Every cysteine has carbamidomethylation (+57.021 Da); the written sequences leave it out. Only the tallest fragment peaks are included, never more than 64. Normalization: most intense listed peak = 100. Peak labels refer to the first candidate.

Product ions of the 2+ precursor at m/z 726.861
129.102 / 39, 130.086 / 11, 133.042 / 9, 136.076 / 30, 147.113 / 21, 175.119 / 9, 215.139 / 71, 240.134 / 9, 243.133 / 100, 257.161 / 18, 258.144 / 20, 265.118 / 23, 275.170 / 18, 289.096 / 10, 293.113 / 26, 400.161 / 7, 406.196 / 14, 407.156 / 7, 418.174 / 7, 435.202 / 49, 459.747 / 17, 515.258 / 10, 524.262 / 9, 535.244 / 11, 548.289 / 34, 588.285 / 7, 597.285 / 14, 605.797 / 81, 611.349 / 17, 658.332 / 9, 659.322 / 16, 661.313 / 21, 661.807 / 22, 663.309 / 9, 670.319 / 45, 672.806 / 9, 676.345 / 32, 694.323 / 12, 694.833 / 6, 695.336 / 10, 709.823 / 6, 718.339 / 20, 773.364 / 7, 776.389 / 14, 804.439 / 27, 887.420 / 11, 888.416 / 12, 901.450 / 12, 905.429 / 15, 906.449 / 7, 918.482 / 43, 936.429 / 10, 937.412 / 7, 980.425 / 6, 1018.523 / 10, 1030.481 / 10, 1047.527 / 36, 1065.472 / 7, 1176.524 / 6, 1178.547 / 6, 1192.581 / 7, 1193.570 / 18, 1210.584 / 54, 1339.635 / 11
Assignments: 129.102 y1-H2O; 130.086 y1-NH3; 133.042 imm(C(cam)); 136.076 imm(Y); 147.113 y1; 215.139 a2; 243.133 b2; 257.161 y2-H2O; 258.144 y2-NH3; 265.118 internal-EY-CO; 275.170 y2; 289.096 internal-CQ; 293.113 internal-EY; 406.196 b3; 407.156 internal-YEN; 418.174 y3-NH3; 435.202 y3; 459.747 y7++; 515.258 y8-H2O++; 524.262 y8++; 535.244 b4; 548.289 y4; 597.285 y9-NH3++; 605.797 y9++; 659.322 y5-NH3; 661.313 y10-H2O++; 661.807 y10-NH3++; 670.319 y10++; 676.345 y5; 718.339 p-NH3++; 804.439 y6; 887.420 b7-H2O; 888.416 b7-NH3; 901.450 y7-NH3; 905.429 b7; 918.482 y7; 1018.523 b8; 1047.527 y8; 1178.547 b9; 1192.581 y9-H2O; 1193.570 y9-NH3; 1210.584 y9; 1339.635 y10
Peptide candidates:
* IEYENKQLCQK | 99%
Molecular formula: C62H101N17O21S | Bond coverage: 10 of 10 | Neutral mass: 1451.707 Da | Residues whose order the peaks leave open: none

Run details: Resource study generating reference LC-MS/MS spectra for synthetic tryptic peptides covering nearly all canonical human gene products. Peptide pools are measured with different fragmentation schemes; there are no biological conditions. Experimental condition: run type: standard. For these spectra the fragmentation method was HCD. The sample consists of synthetic peptides.